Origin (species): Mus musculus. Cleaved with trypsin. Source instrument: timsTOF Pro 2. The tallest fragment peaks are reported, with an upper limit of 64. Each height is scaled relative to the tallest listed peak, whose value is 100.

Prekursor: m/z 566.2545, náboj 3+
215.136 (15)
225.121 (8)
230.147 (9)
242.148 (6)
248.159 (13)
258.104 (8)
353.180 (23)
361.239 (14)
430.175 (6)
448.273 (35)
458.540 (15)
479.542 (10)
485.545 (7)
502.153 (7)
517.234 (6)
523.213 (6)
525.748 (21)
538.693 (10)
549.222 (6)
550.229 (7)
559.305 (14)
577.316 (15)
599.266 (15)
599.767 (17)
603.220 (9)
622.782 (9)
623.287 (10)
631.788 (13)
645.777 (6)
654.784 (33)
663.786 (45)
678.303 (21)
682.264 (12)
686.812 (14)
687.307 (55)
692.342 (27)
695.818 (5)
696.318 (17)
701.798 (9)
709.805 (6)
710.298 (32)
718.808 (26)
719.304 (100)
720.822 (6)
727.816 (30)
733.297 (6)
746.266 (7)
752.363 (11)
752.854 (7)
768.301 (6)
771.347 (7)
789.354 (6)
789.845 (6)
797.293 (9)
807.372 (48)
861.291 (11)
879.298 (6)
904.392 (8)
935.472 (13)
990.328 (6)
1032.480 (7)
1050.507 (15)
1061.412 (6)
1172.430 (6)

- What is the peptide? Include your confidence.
  ELQEM[Oxidation]DKDDESLTK
Match confidence: 99%

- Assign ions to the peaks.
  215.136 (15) [a2]
225.121 (8) [b2-18]
230.147 (9) [y2-18]
242.148 (6) [LQ internal]
248.159 (13) [y2]
258.104 (8) [?]
353.180 (23) [b3-18]
361.239 (14) [y3]
430.175 (6) [?]
448.273 (35) [y4]
458.540 (15) [?]
479.542 (10) [?]
485.545 (7) [y12^3]
502.153 (7) [?]
517.234 (6) [y9-17^2]
523.213 (6) [?]
525.748 (21) [y9^2]
538.693 (10) [?]
549.222 (6) [?]
550.229 (7) [?]
559.305 (14) [y5-18]
577.316 (15) [y5]
599.266 (15) [y10^2]
599.767 (17) [y10^2 M+1]
603.220 (9) [?]
622.782 (9) [?]
623.287 (10) [?]
631.788 (13) [y11-64^2]
645.777 (6) [?]
654.784 (33) [y11-18^2]
663.786 (45) [y11^2]
678.303 (21) [?]
682.264 (12) [?]
686.812 (14) [?]
687.307 (55) [?]
692.342 (27) [y6]
695.818 (5) [y12-64^2]
696.318 (17) [?]
701.798 (9) [?]
709.805 (6) [?]
710.298 (32) [?]
718.808 (26) [y12-18^2]
719.304 (100) [y12-17^2]
720.822 (6) [?]
727.816 (30) [y12^2]
733.297 (6) [?]
746.266 (7) [?]
752.363 (11) [?]
752.854 (7) [?]
768.301 (6) [?]
771.347 (7) [?]
789.354 (6) [y7-18]
789.845 (6) [?]
797.293 (9) [?]
807.372 (48) [y7]
861.291 (11) [?]
879.298 (6) [?]
904.392 (8) [?]
935.472 (13) [y8]
990.328 (6) [?]
1032.480 (7) [y9-18]
1050.507 (15) [?]
1061.412 (6) [?]
1172.430 (6) [?]